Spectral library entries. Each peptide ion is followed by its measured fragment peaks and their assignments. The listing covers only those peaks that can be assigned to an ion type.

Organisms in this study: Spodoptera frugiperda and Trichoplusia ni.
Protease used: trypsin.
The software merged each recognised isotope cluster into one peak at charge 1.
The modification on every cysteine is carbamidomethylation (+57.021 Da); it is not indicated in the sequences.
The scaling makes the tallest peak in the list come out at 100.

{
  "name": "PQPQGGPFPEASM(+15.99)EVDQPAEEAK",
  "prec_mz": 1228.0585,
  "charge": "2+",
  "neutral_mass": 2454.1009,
  "peak_list": [[129.102, 13.8, "y1-H2O+"], [130.086, 7.4, "y1-NH3+"], [147.113, 11.3, "y1+"], [169.097, 10.3, "int. PA"], [198.123, 22.2, "a2+"], [201.086, 7.0, "int. EA"], [212.103, 6.7, "int. GGP"], [218.150, 26.2, "y2+"], [226.118, 95.8, "b2+"], [283.139, 25.1, "int. PQG"], [298.139, 26.6, "int. PEA"], [329.181, 18.8, "y3-H2O+"], [330.129, 7.8, "int. AEE"], [340.161, 23.0, "int. PQGG"], [347.192, 17.4, "y3+"], [359.170, 6.5, "int. GGPF"], [427.182, 23.3, "int. PAEE"], [458.225, 8.0, "y4-H2O+"], [476.234, 16.8, "y4+"], [498.219, 12.5, "int. PAEEA"], [547.271, 7.3, "y5+"], [548.244, 10.7, "b6-NH3+"], [565.270, 13.7, "b6+"], [584.281, 33.8, "int. PQGGPF"], [626.311, 8.3, "y6-H2O+"], [644.324, 100.0, "y6+"], [754.371, 10.6, "y7-H2O+"], [755.357, 48.0, "y7-NH3+"], [772.382, 21.4, "y7+"], [809.395, 14.0, "b8+"], [887.408, 24.3, "y8+"], [986.481, 11.6, "y9+"], [1035.488, 6.3, "b10+"], [1198.557, 5.9, "y11-CH4SO+"], [1285.589, 11.4, "y12-CH4SO+"], [1349.586, 9.6, "y12+"], [1356.626, 10.5, "y13-CH4SO+"], [1582.721, 42.3, "y15-CH4SO+"], [1646.719, 35.5, "y15+"], [1826.841, 7.0, "y17-CH4SO+"], [2165.992, 39.4, "y21-CH4SO+"], [2229.998, 39.0, "y21+"]]
}
Confidence: 0.99

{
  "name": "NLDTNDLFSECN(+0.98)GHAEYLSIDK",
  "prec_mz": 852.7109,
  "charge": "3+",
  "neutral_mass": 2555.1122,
  "peak_list": [[110.072, 17.5, "immonium H"], [120.081, 43.3, "immonium F"], [129.102, 18.1, "y1-H2O+"], [130.086, 11.8, "y1-NH3+"], [136.076, 18.9, "immonium Y"], [147.113, 23.5, "y1+"], [183.113, 22.9, "int. LS-H2O"], [200.139, 100.0, "a2+"], [201.123, 11.7, "int. LS"], [211.108, 13.4, "b2-NH3+"], [217.081, 11.7, "int. DT"], [228.134, 35.5, "b2+"], [229.118, 8.5, "int. LD"], [230.077, 7.9, "int. ND"], [262.140, 29.9, "y2+"], [326.134, 6.3, "b3-NH3+"], [331.125, 12.5, "int. DTN"], [343.161, 16.2, "b3+"], [375.225, 6.4, "y3+"], [444.205, 7.1, "b4+"], [446.151, 13.6, "int. DTND"], [462.257, 19.5, "y4+"], [575.344, 5.6, "y5+"], [738.404, 7.3, "y6+"], [867.447, 8.5, "y7+"], [938.483, 12.8, "y8+"], [1132.566, 21.4, "y10+"], [1247.590, 17.7, "y11+"], [1623.692, 12.7, "y14+"], [1770.764, 11.1, "y15+"]]
}
Confidence: 0.99

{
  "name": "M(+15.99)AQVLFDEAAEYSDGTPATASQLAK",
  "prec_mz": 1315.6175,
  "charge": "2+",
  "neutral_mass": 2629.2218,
  "peak_list": [[120.081, 7.2, "immonium F"], [129.103, 6.4, "y1-H2O+"], [147.113, 9.1, "y1+"], [191.085, 7.1, "a2+"], [200.103, 6.2, "int. AQ"], [200.139, 8.2, "y2-H2O+"], [216.098, 7.9, "int. SQ"], [218.150, 9.6, "y2+"], [219.080, 26.4, "b2+"], [228.135, 8.9, "int. QV"], [270.145, 5.4, "int. TPA"], [283.140, 17.8, "b3-CH4SO+"], [299.172, 7.6, "int. AQV"], [316.114, 6.8, "int. DEA"], [327.166, 8.9, "int. GTPA"], [329.127, 5.6, "b3-H2O+"], [330.110, 5.2, "b3-NH3+"], [331.234, 10.3, "y3+"], [341.182, 6.0, "int. PATA"], [347.138, 100.0, "b3+"], [382.209, 14.3, "b4-CH4SO+"], [400.218, 5.0, "int. ASQL"], [418.212, 23.0, "a4+"], [446.207, 53.2, "b4+"], [459.292, 9.4, "y4+"], [495.293, 7.7, "b5-CH4SO+"], [546.326, 28.4, "y5+"], [556.274, 9.3, "int. PATASQ"], [559.292, 19.5, "b5+"], [617.363, 19.6, "y6+"], [642.364, 5.6, "b6-CH4SO+"], [706.365, 6.5, "b6+"], [718.411, 20.9, "y7+"], [886.501, 91.2, "y9+"], [987.543, 5.1, "y10+"], [1044.571, 36.3, "y11+"], [1159.601, 13.6, "y12+"], [1246.626, 29.0, "y13+"], [1409.695, 25.5, "y14+"], [1520.733, 5.1, "y15-H2O+"], [1538.731, 14.0, "y15+"], [1609.761, 6.4, "y16+"], [1610.778, 10.0, "y16+ 13C"], [1680.816, 9.8, "y17+"], [1809.865, 5.6, "y18+"], [2071.948, 7.2, "y20+"]]
}
Confidence: 0.99

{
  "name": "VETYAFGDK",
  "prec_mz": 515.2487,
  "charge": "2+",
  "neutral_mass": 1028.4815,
  "peak_list": [[120.081, 38.8, "immonium F"], [129.102, 100.0, "y1-H2O+"], [130.086, 40.3, "y1-NH3+"], [136.076, 52.6, "immonium Y"], [147.113, 54.4, "y1+"], [201.123, 62.4, "a2+"], [229.118, 28.0, "b2+"], [319.162, 23.6, "y3+"], [336.154, 11.7, "int. TYA"], [466.230, 30.4, "y4+"], [520.245, 31.9, "y5-NH3+"], [537.268, 25.4, "y5+"], [700.329, 13.0, "y6+"], [801.377, 21.8, "y7+"]]
}
Confidence: 0.99